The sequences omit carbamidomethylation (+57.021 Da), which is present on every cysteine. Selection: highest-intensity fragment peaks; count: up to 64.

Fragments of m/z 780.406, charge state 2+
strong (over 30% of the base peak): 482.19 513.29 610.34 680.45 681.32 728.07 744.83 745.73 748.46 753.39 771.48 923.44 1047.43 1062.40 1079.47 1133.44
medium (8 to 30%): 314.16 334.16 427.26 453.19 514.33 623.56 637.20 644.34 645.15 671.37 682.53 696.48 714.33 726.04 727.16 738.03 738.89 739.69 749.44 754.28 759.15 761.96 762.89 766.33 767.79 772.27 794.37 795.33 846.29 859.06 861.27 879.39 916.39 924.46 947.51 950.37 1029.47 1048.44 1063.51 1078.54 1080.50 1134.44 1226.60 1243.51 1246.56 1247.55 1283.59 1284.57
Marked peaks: y5 (513.29), y6 (644.34), y8 (846.29), y9 (947.51), y10 (1062.40), y11 (1133.44), y12 (1246.56), y13++ (680.45), b3 (314.16), b4 (427.26), b7 (714.33), b9 (916.39), b10 (1047.43), b12 (1243.51), b10-H2O (1029.47), b12-NH3 (1226.60), prec-H2O++ (771.48), y5 M+1 (514.33), b10 M+1 (1048.44), y10 M+1 (1063.51), y11 M+1 (1134.44)
Sequence: TVLIAN[Deamidated]TSDMPVAAR, high
Modifications: deamidation on N6; Explained intensity: 35%; Backbone bonds with an ion: 9 of 14; Order taken from the database: T1-V2, S8-D9, P11-V12, A13-R15

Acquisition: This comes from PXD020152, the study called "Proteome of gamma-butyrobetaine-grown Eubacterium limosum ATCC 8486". The specimen is from Eubacterium limosum. Experimental condition: strain: ATCC 8486; genome: CP019962.1; material: cells; treatment: gamma-butyrobetaine as growth substrate; dose: 50 mM; medium: defined anaerobic low salt medium. For digestion, trypsin was used. MS/MS acquired on Orbitrap Fusion. Fragments were measured at unit resolution, so match them within 0.5 m/z.